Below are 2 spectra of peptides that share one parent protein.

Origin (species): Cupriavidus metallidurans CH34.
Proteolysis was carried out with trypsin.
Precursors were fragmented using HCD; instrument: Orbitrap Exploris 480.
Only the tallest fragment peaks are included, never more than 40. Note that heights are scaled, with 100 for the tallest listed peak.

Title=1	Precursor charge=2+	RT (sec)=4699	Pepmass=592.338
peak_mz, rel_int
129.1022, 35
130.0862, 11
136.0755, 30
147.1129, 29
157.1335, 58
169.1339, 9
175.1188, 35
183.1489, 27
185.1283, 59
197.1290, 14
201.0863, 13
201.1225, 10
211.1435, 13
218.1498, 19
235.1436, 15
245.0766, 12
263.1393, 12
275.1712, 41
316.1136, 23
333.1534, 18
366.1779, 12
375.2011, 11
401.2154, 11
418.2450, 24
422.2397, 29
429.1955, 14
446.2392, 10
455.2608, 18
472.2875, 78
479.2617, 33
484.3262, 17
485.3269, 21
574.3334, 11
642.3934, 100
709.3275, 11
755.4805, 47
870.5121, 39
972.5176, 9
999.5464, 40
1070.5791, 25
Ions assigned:
175.1188,y1 +R
472.2875,y4 +PVT
642.3934,y6 +GL
755.4805,y7 +L
870.5121,y8 +D
999.5464,y9 +E
1070.5791,y10 +A
185.1283,b2 +LA
429.1955,b4 +ED
455.2608,y4-NH3
157.1335,a2
169.1339,int. PV-CO
183.1489,int. LP-CO
197.1290,int. PV
201.0863,int. AE
201.1225,int. VT
211.1435,int. LP
245.0766,int. ED
316.1136,int. AED
First choice: LAEDLGLPVTR
ID confidence: very strong

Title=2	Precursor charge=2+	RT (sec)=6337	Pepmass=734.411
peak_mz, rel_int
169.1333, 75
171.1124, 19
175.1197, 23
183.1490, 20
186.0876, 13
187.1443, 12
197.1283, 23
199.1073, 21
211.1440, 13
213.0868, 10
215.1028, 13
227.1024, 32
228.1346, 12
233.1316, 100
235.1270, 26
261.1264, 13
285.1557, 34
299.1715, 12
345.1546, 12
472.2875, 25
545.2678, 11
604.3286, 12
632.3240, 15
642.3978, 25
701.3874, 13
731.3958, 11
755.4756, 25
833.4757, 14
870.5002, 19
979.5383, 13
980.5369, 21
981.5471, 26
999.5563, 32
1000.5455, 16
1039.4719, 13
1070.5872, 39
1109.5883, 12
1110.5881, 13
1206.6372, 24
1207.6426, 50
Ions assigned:
175.1197,y1 +R
472.2875,y4 +PVT
642.3978,y6 +GL
755.4756,y7 +L
870.5002,y8 +D
999.5563,y9 +E
1070.5872,y10 +A
171.1124,b2 +VA
285.1557,b3 +N
981.5471,y9-H2O
299.1715,int. ANL
First choice: VANLAEDLGLPVTR
ID confidence: very strong

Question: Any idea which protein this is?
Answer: 2-C-methyl-D-erythritol 2,4-cyclodiphosphate synthase (ispF, Q1LLZ4).

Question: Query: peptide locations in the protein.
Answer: VANLAEDLGLPVTR (118-131), LAEDLGLPVTR (121-131).

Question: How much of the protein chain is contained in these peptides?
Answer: Covered: 14 of 168 residues = 8%.